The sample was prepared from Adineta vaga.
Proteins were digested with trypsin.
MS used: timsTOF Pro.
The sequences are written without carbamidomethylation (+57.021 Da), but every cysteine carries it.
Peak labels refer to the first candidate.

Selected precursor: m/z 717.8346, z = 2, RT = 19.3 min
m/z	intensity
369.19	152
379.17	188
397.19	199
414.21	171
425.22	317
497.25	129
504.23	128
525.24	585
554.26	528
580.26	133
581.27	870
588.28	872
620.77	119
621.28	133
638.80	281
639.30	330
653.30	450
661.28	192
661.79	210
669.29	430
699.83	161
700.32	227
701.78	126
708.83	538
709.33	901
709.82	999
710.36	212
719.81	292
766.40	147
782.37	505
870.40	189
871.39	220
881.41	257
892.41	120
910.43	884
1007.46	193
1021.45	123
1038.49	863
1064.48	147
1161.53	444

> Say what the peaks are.
- y3 +YSR, 425.22
- y4 +E, 554.26
- y5 +D, 669.29
- y6 +I, 782.37
- y7 +Q, 910.43
- y8 +Q, 1038.49
- y9^2 +H, 588.28
- y10^2 +T, 638.80
- b4, 397.19
- b5 +Q, 525.24
- b6 +Q, 653.30
- b8 +ID, 881.41
- y7-18, 892.41
- y8-17, 1021.45
- b4-18, 379.17
- a4, 369.19
- a5, 497.25
- p-18^2, 708.83
- p-17^2, 709.33
- y10^2 isotope, 639.30

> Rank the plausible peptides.
GTTHQQIDEYSR (very strong)